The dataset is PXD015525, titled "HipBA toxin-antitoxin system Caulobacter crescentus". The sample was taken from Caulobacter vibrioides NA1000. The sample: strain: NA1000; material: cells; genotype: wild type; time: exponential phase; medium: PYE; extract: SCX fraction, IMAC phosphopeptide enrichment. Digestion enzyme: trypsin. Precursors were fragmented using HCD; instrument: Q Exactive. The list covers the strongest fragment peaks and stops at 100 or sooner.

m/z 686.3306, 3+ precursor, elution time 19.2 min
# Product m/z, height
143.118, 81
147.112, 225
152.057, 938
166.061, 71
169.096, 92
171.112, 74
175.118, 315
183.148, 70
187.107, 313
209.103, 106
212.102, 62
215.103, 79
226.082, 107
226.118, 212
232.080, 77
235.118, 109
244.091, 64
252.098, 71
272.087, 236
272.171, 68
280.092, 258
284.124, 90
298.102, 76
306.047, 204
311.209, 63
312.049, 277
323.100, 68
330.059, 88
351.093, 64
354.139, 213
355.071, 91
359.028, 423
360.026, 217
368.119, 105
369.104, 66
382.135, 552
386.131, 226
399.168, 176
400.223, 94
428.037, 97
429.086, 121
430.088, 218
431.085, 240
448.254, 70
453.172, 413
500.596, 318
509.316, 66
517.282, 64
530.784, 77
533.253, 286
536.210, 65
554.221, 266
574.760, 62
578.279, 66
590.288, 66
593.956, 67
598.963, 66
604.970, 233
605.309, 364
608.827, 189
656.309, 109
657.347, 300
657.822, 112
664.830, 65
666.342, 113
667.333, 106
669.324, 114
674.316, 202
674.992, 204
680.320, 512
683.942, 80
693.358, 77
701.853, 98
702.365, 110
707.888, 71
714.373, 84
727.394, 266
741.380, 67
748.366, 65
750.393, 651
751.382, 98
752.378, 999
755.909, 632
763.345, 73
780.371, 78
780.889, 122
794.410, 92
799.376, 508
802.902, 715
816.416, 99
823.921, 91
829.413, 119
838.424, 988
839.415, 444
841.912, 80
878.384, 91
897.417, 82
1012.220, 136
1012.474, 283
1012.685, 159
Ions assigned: 175.118: y1 | 448.254: y4 | 590.288: y10(2+) | 752.378: y13(2+) | 802.902: y14(2+) | 838.424: y15(2+) | 604.970: y16(3+) | 382.135: b3 | 453.172: b4 | 554.221: b5 | 533.253: y9-NH3(2+) | 829.413: y15-H2O(2+) | 536.210: b5-H2O | 897.417: b16-H2O(2+) | 354.139: a3 | 680.320: precursor-H2O(3+) | 605.309: y16(3+) isotope
Match: [+27.9949]-TDHATPNLPSRDFETTAR (confidence 35%)
Neutral mass: 2055.970 Da